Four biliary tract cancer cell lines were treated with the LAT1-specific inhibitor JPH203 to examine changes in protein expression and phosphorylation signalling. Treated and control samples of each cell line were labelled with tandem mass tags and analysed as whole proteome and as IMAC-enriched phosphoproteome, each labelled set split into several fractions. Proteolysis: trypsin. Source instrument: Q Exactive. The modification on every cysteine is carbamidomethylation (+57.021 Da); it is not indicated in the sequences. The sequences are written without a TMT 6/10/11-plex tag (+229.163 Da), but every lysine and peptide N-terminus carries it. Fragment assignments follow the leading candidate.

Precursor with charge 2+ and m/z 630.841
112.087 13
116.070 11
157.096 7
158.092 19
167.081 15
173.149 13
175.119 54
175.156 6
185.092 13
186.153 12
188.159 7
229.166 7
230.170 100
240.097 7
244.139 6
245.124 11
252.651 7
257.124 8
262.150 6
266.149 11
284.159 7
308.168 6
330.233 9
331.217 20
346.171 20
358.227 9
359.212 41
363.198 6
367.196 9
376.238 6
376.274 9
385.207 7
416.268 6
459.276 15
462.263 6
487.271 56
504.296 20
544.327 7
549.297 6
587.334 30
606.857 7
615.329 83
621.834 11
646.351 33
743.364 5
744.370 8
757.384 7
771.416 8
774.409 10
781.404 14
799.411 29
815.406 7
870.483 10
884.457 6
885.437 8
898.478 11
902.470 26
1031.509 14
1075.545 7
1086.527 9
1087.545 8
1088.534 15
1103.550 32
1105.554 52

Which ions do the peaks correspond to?
230.170 = tag ion, 615.329 = b3, 487.271 = b2, 175.119 = y1, 359.212 = b1, 646.351 = y6, 587.334 = a3, 799.411 = b5, 902.470 = y8, 331.217 = a1, 346.171 = y3-17, 158.092 = y1-17, 459.276 = a2, 167.081 = internal PS-18, 781.404 = b5-18, 185.092 = internal PS, 112.087 = imm(R-17), 266.149 = y5-18^2+, 245.124 = y2-17, 898.478 = b6, 621.834 = precursor-18^2+, 870.483 = a6, 774.409 = y7, 257.124 = internal QQ, 771.416 = a5, 885.437 = y8-17, 385.207 = internal PSVT, 284.159 = internal PSV, 757.384 = y7-17, 157.096 = internal PS-28, 549.297 = y5, 462.263 = y4, 244.139 = y2-18, 262.150 = y2, 363.198 = y3, 884.457 = y8-18

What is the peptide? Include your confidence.
EQQPSVTSR
Reliability: 99%
Also possible: none

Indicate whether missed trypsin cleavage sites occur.
It has none.

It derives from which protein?
DnaJ homolog subfamily B member 2 (DNAJB2, P25686), residues 222 to 230.

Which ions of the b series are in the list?
b1, b2, b3, b5 and b6.